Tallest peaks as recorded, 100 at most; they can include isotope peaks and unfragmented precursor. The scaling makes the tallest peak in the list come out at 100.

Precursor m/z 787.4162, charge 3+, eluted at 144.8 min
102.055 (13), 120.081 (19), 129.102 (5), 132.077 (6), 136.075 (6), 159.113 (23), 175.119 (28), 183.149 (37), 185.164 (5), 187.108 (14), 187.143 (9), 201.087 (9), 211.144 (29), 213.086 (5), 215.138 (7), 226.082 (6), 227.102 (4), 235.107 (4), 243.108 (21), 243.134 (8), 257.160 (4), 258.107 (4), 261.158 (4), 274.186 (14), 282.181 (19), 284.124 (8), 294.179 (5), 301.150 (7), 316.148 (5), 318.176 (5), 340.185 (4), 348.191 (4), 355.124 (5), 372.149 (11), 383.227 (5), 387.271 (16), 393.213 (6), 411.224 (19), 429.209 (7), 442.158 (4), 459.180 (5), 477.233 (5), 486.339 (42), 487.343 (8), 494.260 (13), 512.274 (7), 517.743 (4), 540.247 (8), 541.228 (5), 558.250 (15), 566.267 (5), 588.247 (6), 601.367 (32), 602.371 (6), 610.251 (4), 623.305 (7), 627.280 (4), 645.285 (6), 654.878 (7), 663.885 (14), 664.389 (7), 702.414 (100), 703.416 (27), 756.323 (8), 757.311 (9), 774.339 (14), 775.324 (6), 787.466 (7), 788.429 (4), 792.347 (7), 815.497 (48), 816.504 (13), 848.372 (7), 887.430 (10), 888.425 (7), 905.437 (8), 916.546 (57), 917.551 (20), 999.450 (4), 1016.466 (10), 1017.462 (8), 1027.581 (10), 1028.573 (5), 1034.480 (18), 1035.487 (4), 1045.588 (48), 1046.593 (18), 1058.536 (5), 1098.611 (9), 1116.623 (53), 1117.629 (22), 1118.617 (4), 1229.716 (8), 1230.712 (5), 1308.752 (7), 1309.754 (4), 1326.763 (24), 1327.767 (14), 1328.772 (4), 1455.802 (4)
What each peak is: 175.119 y1 | 274.186 y2 | 387.271 y3 | 486.339 y4 | 601.367 y5 | 702.414 y6 | 815.497 y7 | 916.546 y8 | 1045.588 y9 | 1116.623 y10 | 1229.716 y11 | 1326.763 y12 | 663.885 y12++ | 1455.802 y13 | 187.108 b2 | 301.150 b3 | 429.209 b4 | 558.250 b5 | 645.285 b6 | 792.347 b7 | 905.437 b8 | 1034.480 b9 | 257.160 y2-NH3 | 1027.581 y9-H2O | 1098.611 y10-H2O | 1308.752 y12-H2O | 654.878 y12-H2O++ | 284.124 b3-NH3 | 541.228 b5-NH3 | 774.339 b7-H2O | 775.324 b7-NH3 | 887.430 b8-H2O | 1016.466 b9-H2O | 159.113 a2 | 183.149 PL-CO internal | 187.143 TI-CO internal | 201.087 AE internal | 211.144 PL internal | 215.138 TI internal | 227.102 EP internal | 235.107 SF internal | 243.108 NQ internal | 243.134 IE internal | 258.107 QE internal | 261.158 FI internal | 282.181 PLA internal | 316.148 TDV internal | 340.185 IEP internal | 348.191 SFI internal | 372.149 NQE internal | 411.224 EPLA internal | 459.180 NQES internal | 477.233 ESFI internal | 512.274 PLAET internal | 102.055 immonium E | 120.081 immonium F | 487.343 y4 M+1 | 602.371 y5 M+1 | 664.389 y12++ M+1 | 703.416 y6 M+1 | 816.504 y7 M+1 | 888.425 b8-H2O M+1 | 917.551 y8 M+1 | 1017.462 b9-H2O M+1 | 1035.487 b9 M+1 | 1046.593 y9 M+1 | 1117.629 y10 M+1 | 1230.712 y11 M+1 | 1309.754 y12-H2O M+1 | 1327.767 y12 M+1 | 1328.772 y12 M+2
First choice: SVNQESFIEPLAETITDVLVR
Certainty: 99%
Matched intensity: 87%
Cleavages seen: 19 of 20
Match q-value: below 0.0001
Protein: Induced myeloid leukemia cell differentiation protein Mcl-1 homolog (Mcl1, P97287)
Location: 261-281

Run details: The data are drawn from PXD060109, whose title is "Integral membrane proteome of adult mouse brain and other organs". The material is from Mus musculus. The sample: genotype: wild type; material: spleen; extract: integral membrane fraction (carbonate-extracted); time: adult. The peptides come from proteins digested with trypsin.